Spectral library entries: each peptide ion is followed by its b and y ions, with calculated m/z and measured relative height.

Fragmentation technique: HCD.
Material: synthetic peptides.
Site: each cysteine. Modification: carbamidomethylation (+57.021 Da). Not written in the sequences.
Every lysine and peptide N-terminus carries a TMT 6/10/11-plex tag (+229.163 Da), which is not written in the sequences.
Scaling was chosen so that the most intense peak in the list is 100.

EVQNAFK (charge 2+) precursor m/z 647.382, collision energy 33
359.213 97 b1
376.276 100 y1
458.281 63 b2
523.344 47 y2
586.340 45 b3
594.381 25 y3
700.383 30 b4
708.424 44 y4
771.420 29 b5
836.483 54 y5
918.488 27 b6
935.551 54 y6

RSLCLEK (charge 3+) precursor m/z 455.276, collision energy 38
193.639 12 b1 2+
237.155 9 b2 2+
293.697 4 b3 2+
373.713 20 b4 2+
376.276 100 y1
386.271 9 b1
430.255 9 b5 2+
494.776 21 b6 2+
505.318 81 y2
586.387 9 b3
618.402 33 y3
746.418 5 b4
778.433 9 y4
891.517 4 y5
978.549 5 y6
988.545 6 b6

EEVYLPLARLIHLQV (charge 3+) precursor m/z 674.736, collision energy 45
118.086 6 y1
246.145 6 y2
359.213 23 b1
488.255 87 b2
496.288 2 y4
587.324 100 b3
650.877 83 b9 2+
707.419 35 b10 2+
763.961 28 b11 2+
832.490 11 b12 2+
863.471 46 b5
949.594 2 y8
960.524 2 b6
1062.678 2 y9
1073.608 4 b7
1144.645 3 b8
1159.731 9 y10

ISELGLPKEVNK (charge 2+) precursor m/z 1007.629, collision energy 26
343.254 24 b1
376.276 15 y1
430.286 7 b2
490.319 16 y2
559.329 25 b3
586.874 22 y6 2+
589.387 11 y3
671.927 13 y8 2+
672.413 31 b4
728.469 23 y9 2+
729.434 21 b5
819.995 10 b11 2+
836.506 28 y11 2+
842.518 88 b6
1172.740 100 y6
1342.846 38 y8
1425.872 7 b9
1455.930 18 y9
1672.005 10 y11

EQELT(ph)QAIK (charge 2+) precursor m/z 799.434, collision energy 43
359.213 81 b1
376.276 100 y1
487.271 51 b2
489.360 38 y2
560.397 27 y3
616.314 85 b3
688.456 17 y4
729.398 26 b4

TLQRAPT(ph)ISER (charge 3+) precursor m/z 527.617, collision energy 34
175.119 100 y1
304.162 5 y2
331.218 12 b1
364.734 80 b4 2+
391.194 21 y3
391.676 5 y6 2+
400.253 33 b5 2+
444.302 31 b2
448.779 11 b6 2+
504.278 60 y4
572.361 15 b3
703.866 7 b10 2+

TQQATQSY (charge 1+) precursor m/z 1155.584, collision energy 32
331.218 26 b1
459.276 54 b2
587.335 100 b3
658.372 98 b4
759.420 73 b5
887.478 72 b6
974.510 47 b7

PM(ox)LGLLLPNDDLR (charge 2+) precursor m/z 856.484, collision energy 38
175.119 18 y1
288.203 100 y2
327.223 1 b1
403.230 20 y3
474.258 4 b2
518.257 2 y4
587.342 2 b3
644.364 3 b4
729.353 10 y6
757.448 5 b5
842.437 4 y7
870.532 8 b6
955.521 4 y8
983.616 5 b7
1068.605 1 y9
1125.626 7 y10
1238.710 3 y11
1424.766 2 b11

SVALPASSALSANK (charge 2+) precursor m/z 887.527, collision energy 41
317.202 42 b1
376.276 16 y1
416.271 57 b2
487.308 100 b3
490.319 13 y2
561.356 10 y3
600.392 32 b4
648.388 14 y4
697.445 1 b5
761.472 5 y5
768.482 2 b6
832.509 3 y6
855.514 1 b7
919.541 3 y7
942.546 1 b8
1006.573 3 y8
1013.583 1 b9
1077.610 2 y9
1174.663 9 y10